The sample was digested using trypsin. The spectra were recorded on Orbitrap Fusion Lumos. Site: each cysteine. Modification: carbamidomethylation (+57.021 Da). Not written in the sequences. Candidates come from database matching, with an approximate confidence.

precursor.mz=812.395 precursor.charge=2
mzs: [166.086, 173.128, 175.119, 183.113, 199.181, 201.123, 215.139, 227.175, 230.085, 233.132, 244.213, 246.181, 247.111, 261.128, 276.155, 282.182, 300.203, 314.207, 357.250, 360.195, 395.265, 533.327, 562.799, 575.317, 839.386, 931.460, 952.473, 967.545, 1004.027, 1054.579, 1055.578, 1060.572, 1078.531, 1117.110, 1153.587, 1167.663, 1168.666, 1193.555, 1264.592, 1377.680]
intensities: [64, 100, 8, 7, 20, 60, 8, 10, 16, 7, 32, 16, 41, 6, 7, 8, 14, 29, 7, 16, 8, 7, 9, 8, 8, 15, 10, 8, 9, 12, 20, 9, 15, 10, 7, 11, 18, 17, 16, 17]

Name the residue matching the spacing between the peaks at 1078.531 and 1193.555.
The step is 115.024; aspartate (D) has residue mass 115.027 and matches it.

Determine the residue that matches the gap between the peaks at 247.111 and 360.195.
The gap comes to 113.084. The residue that fits is leucine or isoleucine (L/I), residue mass 113.084.

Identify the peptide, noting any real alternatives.
VM[+15.9949]LADFGNANWIEK
Certainty: confident
Next best: nothing close

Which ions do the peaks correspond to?
m/z 183.11: b2-64
m/z 247.11: b2
m/z 276.16: y2
m/z 360.20: b3
m/z 575.32: y4
m/z 931.46: y8
m/z 1078.53: y9
m/z 1193.56: y10
m/z 1264.59: y11
m/z 1377.68: y12
Further peaks fit a co-eluting peptide: SILLEEDKSHILSGTYISSIVK (3+, m/z 811.45): b2 201.12, y2 246.18, b3 314.21, y5 533.33, y9 967.55, y10 1054.58, y11 1167.66